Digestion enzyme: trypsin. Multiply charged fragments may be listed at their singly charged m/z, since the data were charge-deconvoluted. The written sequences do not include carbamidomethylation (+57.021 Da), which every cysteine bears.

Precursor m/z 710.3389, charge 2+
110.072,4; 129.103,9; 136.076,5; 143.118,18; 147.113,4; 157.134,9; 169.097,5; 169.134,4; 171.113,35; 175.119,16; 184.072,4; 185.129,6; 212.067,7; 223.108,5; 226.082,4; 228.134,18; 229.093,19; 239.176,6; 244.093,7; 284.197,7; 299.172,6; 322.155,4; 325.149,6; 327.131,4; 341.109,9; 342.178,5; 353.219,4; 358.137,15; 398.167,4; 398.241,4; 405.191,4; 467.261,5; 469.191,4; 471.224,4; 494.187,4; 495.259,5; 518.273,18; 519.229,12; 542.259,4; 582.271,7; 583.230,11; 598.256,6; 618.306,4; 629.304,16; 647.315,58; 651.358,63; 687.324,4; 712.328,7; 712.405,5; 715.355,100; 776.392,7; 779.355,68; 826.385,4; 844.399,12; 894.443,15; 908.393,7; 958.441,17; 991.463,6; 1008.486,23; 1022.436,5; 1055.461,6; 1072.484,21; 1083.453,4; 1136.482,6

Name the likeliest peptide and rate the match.
  VAINNEPVNM(ox)M(ox)R | 0.99

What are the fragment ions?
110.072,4 none; 129.103,9 none; 136.076,5 none; 143.118,18 a2; 147.113,4 none; 157.134,9 none; 169.097,5 none; 169.134,4 none; 171.113,35 b2; 175.119,16 y1; 184.072,4 none; 185.129,6 none; 212.067,7 none; 223.108,5 none; 226.082,4 none; 228.134,18 none; 229.093,19 none; 239.176,6 none; 244.093,7 none; 284.197,7 b3; 299.172,6 AIN internal; 322.155,4 y2; 325.149,6 none; 327.131,4 none; 341.109,9 none; 342.178,5 INN internal; 353.219,4 none; 358.137,15 NNE internal; 398.167,4 none; 398.241,4 b4; 405.191,4 y3-CH4SO; 467.261,5 none; 469.191,4 y3; 471.224,4 INNE internal; 494.187,4 none; 495.259,5 b5-NH3; 518.273,18 none; 519.229,12 none; 542.259,4 none; 582.271,7 none; 583.230,11 y4; 598.256,6 none; 618.306,4 y5-CH4SO; 629.304,16 none; 647.315,58 none; 651.358,63 none; 687.324,4 none; 712.328,7 none; 712.405,5 none; 715.355,100 y6-CH4SO; 776.392,7 none; 779.355,68 y6; 826.385,4 none; 844.399,12 y7-CH4SO; 894.443,15 none; 908.393,7 y7; 958.441,17 y8-CH4SO; 991.463,6 none; 1008.486,23 none; 1022.436,5 y8; 1055.461,6 none; 1072.484,21 y9-CH4SO; 1083.453,4 none; 1136.482,6 y9

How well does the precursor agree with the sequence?
The error is -1.0 ppm, given a calculated m/z of 710.3396.

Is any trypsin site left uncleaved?
Missed cleavages: none.

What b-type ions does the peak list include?
b2, b3 and b4.

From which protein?
SFRICE_010901 (SFRICE_010901, A0A2H1VS26, Spodoptera frugiperda), residues 765 to 776; it is shared, with other genes numbering 1.